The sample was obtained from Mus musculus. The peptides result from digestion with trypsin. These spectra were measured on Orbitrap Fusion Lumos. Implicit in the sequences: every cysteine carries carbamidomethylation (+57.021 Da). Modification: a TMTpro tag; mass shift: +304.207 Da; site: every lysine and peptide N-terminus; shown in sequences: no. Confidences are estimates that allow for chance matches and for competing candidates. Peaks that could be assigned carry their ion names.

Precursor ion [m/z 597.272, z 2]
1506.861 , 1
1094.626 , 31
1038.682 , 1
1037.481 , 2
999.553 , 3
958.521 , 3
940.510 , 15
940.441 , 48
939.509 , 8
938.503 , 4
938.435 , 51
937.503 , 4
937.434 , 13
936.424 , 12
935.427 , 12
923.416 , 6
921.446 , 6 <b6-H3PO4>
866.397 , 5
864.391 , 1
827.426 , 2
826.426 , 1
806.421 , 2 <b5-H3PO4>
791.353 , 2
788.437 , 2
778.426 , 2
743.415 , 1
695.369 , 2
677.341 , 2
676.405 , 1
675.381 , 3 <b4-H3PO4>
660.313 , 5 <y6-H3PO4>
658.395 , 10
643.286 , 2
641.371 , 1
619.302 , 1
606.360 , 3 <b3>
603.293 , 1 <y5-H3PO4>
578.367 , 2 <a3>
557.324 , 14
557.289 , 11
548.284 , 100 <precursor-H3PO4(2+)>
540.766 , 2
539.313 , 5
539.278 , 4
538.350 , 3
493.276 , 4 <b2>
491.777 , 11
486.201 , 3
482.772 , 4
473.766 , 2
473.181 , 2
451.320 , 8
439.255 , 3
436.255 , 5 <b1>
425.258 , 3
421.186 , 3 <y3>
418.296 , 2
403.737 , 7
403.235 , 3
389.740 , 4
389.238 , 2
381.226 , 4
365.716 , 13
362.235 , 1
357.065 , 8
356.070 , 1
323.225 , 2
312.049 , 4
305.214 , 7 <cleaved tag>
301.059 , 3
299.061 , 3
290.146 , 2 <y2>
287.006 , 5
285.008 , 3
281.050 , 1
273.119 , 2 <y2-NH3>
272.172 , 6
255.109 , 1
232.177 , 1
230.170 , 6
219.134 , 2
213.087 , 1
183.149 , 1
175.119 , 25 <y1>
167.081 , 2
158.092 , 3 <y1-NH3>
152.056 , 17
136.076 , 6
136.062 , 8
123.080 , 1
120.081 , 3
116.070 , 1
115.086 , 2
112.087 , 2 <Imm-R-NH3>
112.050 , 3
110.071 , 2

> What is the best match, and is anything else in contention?
MGLS[+79.9663]MDR (0.99)

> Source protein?
Heterogeneous nuclear ribonucleoprotein M (Hnrnpm, Q9D0E1), residues 524 to 530; the same sequence is also encoded elsewhere (other genes: 1).